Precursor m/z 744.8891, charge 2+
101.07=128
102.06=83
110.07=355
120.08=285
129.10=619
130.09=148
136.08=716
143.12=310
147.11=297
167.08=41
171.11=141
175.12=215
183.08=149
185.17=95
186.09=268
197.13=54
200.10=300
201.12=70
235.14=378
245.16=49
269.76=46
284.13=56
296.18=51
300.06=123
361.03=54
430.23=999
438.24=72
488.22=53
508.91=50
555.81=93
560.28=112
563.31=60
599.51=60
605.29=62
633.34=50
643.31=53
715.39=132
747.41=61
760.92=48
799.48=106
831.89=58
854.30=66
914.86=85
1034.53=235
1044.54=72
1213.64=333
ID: GLGQVSTMSVVPGEK 0.90
Modifications: none
Elemental formula: C63H109N17O22S
Monoisotopic mass: 1487.7654 Da
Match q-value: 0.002
Species: Trypanosoma brucei
Fragment matches:
147.11  y1
430.23  y4
715.39  y7
1034.53  y10
171.11  b2
1213.64  b13
129.10  y1-H2O
130.09  y1-NH3
438.24  b5-NH3
143.12  a2
284.13  int. PGE
101.07  imm Q
102.06  imm E

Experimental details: This sample is of Trypanosoma brucei origin. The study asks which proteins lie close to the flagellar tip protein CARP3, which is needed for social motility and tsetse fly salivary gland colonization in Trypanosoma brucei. Conditions of this sample: material: cells; time: bloodstream form. Enzyme used for proteolysis: trypsin. Run on Q Exactive. Charge deconvolution was applied to those fragments whose charge was readable.